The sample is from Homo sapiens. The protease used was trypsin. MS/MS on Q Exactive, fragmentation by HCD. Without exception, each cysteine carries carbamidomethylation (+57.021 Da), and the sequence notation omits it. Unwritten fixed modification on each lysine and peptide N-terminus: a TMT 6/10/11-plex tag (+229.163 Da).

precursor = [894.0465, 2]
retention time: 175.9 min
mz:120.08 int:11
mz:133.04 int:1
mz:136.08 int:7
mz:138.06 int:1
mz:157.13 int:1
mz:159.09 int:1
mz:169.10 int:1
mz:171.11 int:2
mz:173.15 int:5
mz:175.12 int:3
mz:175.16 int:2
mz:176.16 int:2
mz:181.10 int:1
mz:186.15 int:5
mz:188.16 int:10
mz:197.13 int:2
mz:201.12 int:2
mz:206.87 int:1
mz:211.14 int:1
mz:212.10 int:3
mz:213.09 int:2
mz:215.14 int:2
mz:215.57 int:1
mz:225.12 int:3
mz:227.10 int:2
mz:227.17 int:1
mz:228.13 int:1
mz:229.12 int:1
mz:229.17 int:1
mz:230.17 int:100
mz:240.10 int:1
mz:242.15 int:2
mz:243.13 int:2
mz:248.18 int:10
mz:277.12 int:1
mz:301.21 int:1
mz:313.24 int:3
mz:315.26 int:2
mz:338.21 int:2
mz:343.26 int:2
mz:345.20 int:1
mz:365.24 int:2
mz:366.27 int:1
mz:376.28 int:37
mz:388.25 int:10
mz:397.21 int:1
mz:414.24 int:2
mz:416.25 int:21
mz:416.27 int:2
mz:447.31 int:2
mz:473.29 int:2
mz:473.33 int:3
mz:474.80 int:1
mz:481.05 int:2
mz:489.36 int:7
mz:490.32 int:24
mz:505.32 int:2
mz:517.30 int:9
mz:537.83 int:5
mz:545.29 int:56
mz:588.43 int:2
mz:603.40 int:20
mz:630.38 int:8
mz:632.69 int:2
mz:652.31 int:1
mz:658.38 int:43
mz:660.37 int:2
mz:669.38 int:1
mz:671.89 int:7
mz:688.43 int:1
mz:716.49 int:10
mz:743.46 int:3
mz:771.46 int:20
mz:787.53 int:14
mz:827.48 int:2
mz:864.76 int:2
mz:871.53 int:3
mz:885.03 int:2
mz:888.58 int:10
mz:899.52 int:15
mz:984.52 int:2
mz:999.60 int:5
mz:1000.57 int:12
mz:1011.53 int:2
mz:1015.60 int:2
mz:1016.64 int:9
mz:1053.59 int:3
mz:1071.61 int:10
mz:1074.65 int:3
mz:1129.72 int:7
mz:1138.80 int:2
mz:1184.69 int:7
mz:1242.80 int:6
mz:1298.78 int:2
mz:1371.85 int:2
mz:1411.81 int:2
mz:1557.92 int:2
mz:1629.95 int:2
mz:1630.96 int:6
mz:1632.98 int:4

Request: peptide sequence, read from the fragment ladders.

The precursor m/z of 894.0465 at charge 2+ translates to a neutral mass of 1786.078 Da.

Take water plus a proton (19.018) as the start and read the y series from the C-terminus:
y1 376.28: +357.26 = K(+229.16)
y2 490.32: +114.04 = N
y3 603.40: +113.08 = L/I
y4 716.49: +113.09 = L/I
y5 787.53: +71.04 = A
y6 888.58: +101.05 = T
y7 1016.64: +128.06 = Q
y8 1129.72: +113.08 = L/I
y9 1242.80: +113.08 = L/I
y10 1371.85: +129.05 = E
From the final y ion to the whole peptide (MH+): 415.24 = W with the terminal +229.16

Reading the b ions from the N-terminus, with a proton (1.007) as the start:
b1 416.25: +415.24 = W with the terminal +229.16
b2 545.29: +129.04 = E
b3 658.38: +113.09 = L/I
b4 771.46: +113.08 = L/I
b5 899.52: +128.06 = Q
b6 1000.57: +101.05 = T
b7 1071.61: +71.04 = A
b8 1184.69: +113.08 = L/I
b10 1411.81: +227.12 = possibly A + R, or L/I + N, or Q + V
From: last b ion; to: whole peptide (MH+ - H2O); difference: 357.27 = K(+229.16)

The spectrum is assigned to WELIQTALLNK, calculated mass 1786.076 Da. The steps do not tell L from I, so the letters chosen there are not shown by the ladders.

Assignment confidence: near certain
Identified fragments: [(376.28, "y1+"), (490.32, "y2+"), (603.40, "y3+"), (716.49, "y4+"), (787.53, "y5+"), (888.58, "y6+"), (1016.64, "y7+"), (1129.72, "y8+"), (1242.80, "y9+"), (1371.85, "y10+"), (416.25, "b1+"), (545.29, "b2+"), (658.38, "b3+"), (771.46, "b4+"), (899.52, "b5+"), (1000.57, "b6+"), (1071.61, "b7+"), (1184.69, "b8+"), (1411.81, "b10+"), (473.29, "y2-NH3+"), (999.60, "y7-NH3+"), (1053.59, "b7-H2O+"), (388.25, "a1+"), (517.30, "a2+"), (630.38, "a3+"), (743.46, "a4+"), (871.53, "a5+"), (885.03, "prec-H2O++"), (215.14, "EL-CO internal"), (225.12, "EL-H2O internal"), (227.17, "LI internal"), (228.13, "LN internal"), (242.15, "IQ internal"), (243.13, "EL internal"), (414.24, "IQTA internal"), (159.09, "imm. W"), (230.17, "intact tag")]